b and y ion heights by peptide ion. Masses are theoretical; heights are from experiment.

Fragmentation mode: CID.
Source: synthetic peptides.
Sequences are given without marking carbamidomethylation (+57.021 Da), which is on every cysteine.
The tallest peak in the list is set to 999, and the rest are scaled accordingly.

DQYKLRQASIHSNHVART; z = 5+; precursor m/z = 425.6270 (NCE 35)
120.066   1 (y1);
174.106   1 (y3(2+));
195.115   1 (y5(3+));
223.640   143 (y4(2+));
233.130   1 (y6(3+));
244.093   89 (b2);
262.140   3 (y7(3+));
268.817   7 (b6(3+));
276.167   30 (y2);
292.169   55 (y5(2+));
307.827   122 (y8(3+));
311.503   7 (b7(3+));
345.521   21 (y9(3+));
347.204   705 (y3);
349.191   32 (y6(2+));
364.193   10 (b9(3+));
374.532   17 (y10(3+));
392.707   313 (y7(2+));
398.211   138 (y11(3+));
401.888   177 (b10(3+));
402.722   397 (b6(2+));
407.156   148 (b3);
440.897   14 (y12(3+));
446.272   284 (y4);
447.574   122 (b11(3+));
461.236   191 (y8(2+));
466.751   509 (b7(2+));
476.585   16 (b12(3+));
492.931   30 (y13(3+));
502.270   38 (b8(2+));
514.599   97 (b13(3+));
517.778   26 (y9(2+));
535.251   9 (b4);
545.786   274 (b9(2+));
560.285   999 (b14(3+));
573.324   45 (y15(3+));
583.331   15 (y5);
593.308   18 (b15(3+));
596.813   2 (y11(2+));
602.328   49 (b10(2+));
616.987   2 (b16(3+));
648.335   5 (b5);
660.842   1 (y12(2+));
669.021   5 (b17(3+));
670.364   1 (y17(3+));
670.857   9 (b11(2+));
697.374   13 (y6);
714.373   12 (b12(2+));
738.893   1 (y13(2+));
771.395   72 (b13(2+));
784.406   7 (y7);
795.435   1 (y14(2+));
804.436   2 (b6);
889.458   1 (b15(2+));
932.495   1 (b7);
1003.532   1 (b8);
1090.564   1 (b9);
1121.581   1 (y10);
1203.648   1 (b10)

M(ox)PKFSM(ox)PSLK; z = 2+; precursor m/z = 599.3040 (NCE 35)
245.095   93 (b2);
260.197   109 (y2);
296.162   60 (y5(2+));
304.149   34 (b5(2+));
347.229   37 (y3);
373.190   123 (b3);
413.212   102 (y7(2+));
426.193   71 (b7(2+));
444.282   160 (y4);
469.709   192 (b8(2+));
477.260   999 (y8(2+));
520.259   469 (b4);
525.786   178 (y9(2+));
526.251   164 (b9(2+));
591.317   544 (y5);
607.291   42 (b5);
678.349   262 (y6);
754.326   123 (b6);
825.417   598 (y7);
851.379   36 (b7);
938.411   95 (b8);
953.512   223 (y8);
1050.565   127 (y9);
1051.495   222 (b9)

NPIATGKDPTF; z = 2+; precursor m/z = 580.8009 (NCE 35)
166.086   31 (y1);
212.103   100 (b2);
267.134   42 (y2);
304.158   18 (y5(2+));
325.187   484 (b3);
364.187   172 (y3);
383.193   24 (y7(2+));
396.224   417 (b4);
399.211   1 (b8(2+));
418.711   6 (y8(2+));
447.738   24 (b9(2+));
475.253   183 (y9(2+));
479.214   149 (y4);
497.272   540 (b5);
498.261   763 (b10(2+));
523.779   253 (y10(2+));
554.293   83 (b6);
607.309   99 (y5);
664.330   686 (y6);
682.388   72 (b7);
765.378   926 (y7);
797.415   239 (b8);
836.415   999 (y8);
894.468   40 (b9);
949.499   98 (y9);
995.516   235 (b10);
1046.552   1 (y10)

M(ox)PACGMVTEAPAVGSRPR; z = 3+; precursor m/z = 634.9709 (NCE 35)
245.095   75 (b2);
258.156   14 (y4(2+));
272.172   25 (y2);
286.667   27 (y5(2+));
316.133   61 (b3);
336.201   14 (y6(2+));
420.246   96 (y8(2+));
428.273   10 (y3);
455.764   344 (y9(2+));
476.163   46 (b4);
515.305   22 (y4);
520.286   192 (y10(2+));
533.185   38 (b5);
570.810   378 (y11(2+));
572.326   66 (y5);
620.344   452 (y12(2+));
671.395   22 (y6);
685.864   197 (y13(2+));
714.375   561 (y14(2+));
742.432   26 (y7);
763.294   24 (b7);
794.390   999 (y15(2+));
816.371   25 (b16(2+));
829.909   657 (y16(2+));
839.485   57 (y8);
864.341   20 (b8);
878.435   257 (y17(2+));
910.522   29 (y9);
993.384   54 (b9);
1039.564   6 (y10);
1064.421   17 (b10);
1140.612   8 (y11);
1232.511   4 (b12);
1331.579   2 (b13)

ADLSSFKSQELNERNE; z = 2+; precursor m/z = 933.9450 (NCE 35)
262.103   1 (y2);
300.155   7 (b3);
387.187   7 (b4);
418.204   78 (y3);
474.219   9 (b5);
516.241   17 (y8(2+));
547.247   52 (y4);
547.262   52 (b10(2+));
621.288   42 (b6);
623.805   40 (y10(2+));
661.290   153 (y5);
697.339   61 (y11(2+));
725.346   5 (b13(2+));
740.855   89 (y12(2+));
749.383   28 (b7);
774.374   186 (y6);
784.371   92 (y13(2+));
803.397   110 (b14(2+));
836.415   57 (b8);
840.913   999 (y14(2+));
860.418   102 (b15(2+));
898.427   23 (y15(2+));
903.417   129 (y7);
964.473   34 (b9);
1031.475   118 (y8);
1093.516   60 (b10);
1118.507   662 (y9);
1206.600   54 (b11);
1246.602   187 (y10);
1320.643   25 (b12);
1393.671   86 (y11);
1449.686   54 (b13);
1480.703   39 (y12);
1567.735   19 (y13);
1605.787   1 (b14);
1680.819   1 (y14)

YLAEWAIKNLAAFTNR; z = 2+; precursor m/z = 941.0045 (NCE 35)
277.155   24 (b2);
289.162   16 (y2);
348.192   42 (b3);
390.210   83 (y3);
453.743   10 (y8(2+));
477.234   53 (b4);
488.269   7 (b8(2+));
517.791   22 (y9(2+));
537.278   168 (y4);
545.290   21 (b9(2+));
574.333   34 (y10(2+));
608.315   299 (y5);
637.351   6 (b11(2+));
663.314   105 (b5);
679.352   361 (y6);
702.891   328 (y12(2+));
734.351   264 (b6);
746.403   15 (b13(2+));
767.412   148 (y13(2+));
792.436   220 (y7);
796.927   38 (b14(2+));
802.931   349 (y14(2+));
847.435   240 (b7);
859.473   104 (y15(2+));
906.479   999 (y8);
975.530   40 (b8);
1034.574   899 (y9);
1089.573   85 (b9);
1147.658   516 (y10);
1202.657   154 (b10);
1218.695   515 (y11);
1273.694   124 (b11);
1344.731   81 (b12);
1404.775   204 (y12);
1491.799   49 (b13);
1533.817   29 (y13);
1592.847   19 (b14);
1604.854   37 (y14);
1706.890   31 (b15);
1717.938   2 (y15)

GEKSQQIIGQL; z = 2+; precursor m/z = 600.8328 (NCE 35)
187.071   5 (b2);
260.160   47 (y2);
265.632   1 (b5(2+));
315.166   30 (b3);
317.182   331 (y3);
386.203   10 (b7(2+));
402.198   27 (b4);
430.266   329 (y4);
442.745   69 (b8(2+));
471.256   25 (b9(2+));
507.801   56 (y9(2+));
530.257   140 (b5);
535.285   699 (b10(2+));
543.350   262 (y5);
572.322   23 (y10(2+));
658.315   173 (b6);
671.409   135 (y6);
771.400   495 (b7);
799.467   26 (y7);
884.484   999 (b8);
886.499   122 (y8);
941.505   88 (b9);
1014.594   34 (y9);
1069.564   17 (b10)